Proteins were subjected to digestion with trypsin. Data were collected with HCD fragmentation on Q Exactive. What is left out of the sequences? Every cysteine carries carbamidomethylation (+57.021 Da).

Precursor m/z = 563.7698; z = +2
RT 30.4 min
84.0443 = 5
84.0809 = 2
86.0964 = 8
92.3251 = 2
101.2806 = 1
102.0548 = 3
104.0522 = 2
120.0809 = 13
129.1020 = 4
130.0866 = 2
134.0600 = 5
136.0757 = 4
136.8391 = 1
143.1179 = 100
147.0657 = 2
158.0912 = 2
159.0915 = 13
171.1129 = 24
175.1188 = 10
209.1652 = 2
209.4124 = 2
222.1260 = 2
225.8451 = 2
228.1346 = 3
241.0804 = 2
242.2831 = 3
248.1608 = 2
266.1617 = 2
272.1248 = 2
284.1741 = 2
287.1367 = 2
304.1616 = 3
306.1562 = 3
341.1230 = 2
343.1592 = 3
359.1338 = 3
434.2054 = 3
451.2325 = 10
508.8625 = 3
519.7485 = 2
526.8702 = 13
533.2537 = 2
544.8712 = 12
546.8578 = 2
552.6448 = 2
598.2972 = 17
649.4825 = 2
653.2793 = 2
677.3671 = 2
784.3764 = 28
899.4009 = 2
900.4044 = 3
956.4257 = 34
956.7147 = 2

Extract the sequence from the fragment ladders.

Precursor m/z = 563.7698, charge = 2+, neutral mass = 1125.525 Da.

y ions in order from the C-terminus, measured from water plus a proton (19.018):
y1 175.1188: +156.1010 = R
y2 304.1616: +129.0428 = E
y3 451.2325: +147.0709 = F
y4 598.2972: +147.0647 = F
y5 784.3764: +186.0792 = W
y6 899.4009: +115.0245 = D
y7 956.4257: +57.0248 = G
Mass difference, last y ion to MH+: 170.11 = possibly A + V, or G + L/I (order not shown)

We read the b series from the N-terminus, starting from a proton (1.007):
b2 171.1129: +170.1056 = possibly A + V, or G + L/I (order not shown)
b3 228.1346: +57.0217 = G
b4 343.1592: +115.0246 = D

The steps fix [gap 170.1056]GDWFFER, where a mass stands for residues that they leave open.

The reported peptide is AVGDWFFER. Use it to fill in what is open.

The gap of 170.1056 is AV, calculated 170.106.
The whole peptide comes to 1125.524 Da, against 1125.525 measured.

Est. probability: 99%
Explained peaks:
* 84.0443 = E-18 immonium
* 102.0548 = E immonium
* 120.0809 = F immonium
* 143.1179 = a2
* 158.0912 = y1-17
* 159.0915 = W immonium
* 171.1129 = b2
* 175.1188 = y1
* 228.1346 = b3
* 272.1248 = internal VGD
* 287.1367 = y2-17
* 304.1616 = y2
* 343.1592 = b4
* 359.1338 = internal GDW
* 434.2054 = y3-17
* 451.2325 = y3
* 598.2972 = y4
* 784.3764 = y5
* 899.4009 = y6
* 956.4257 = y7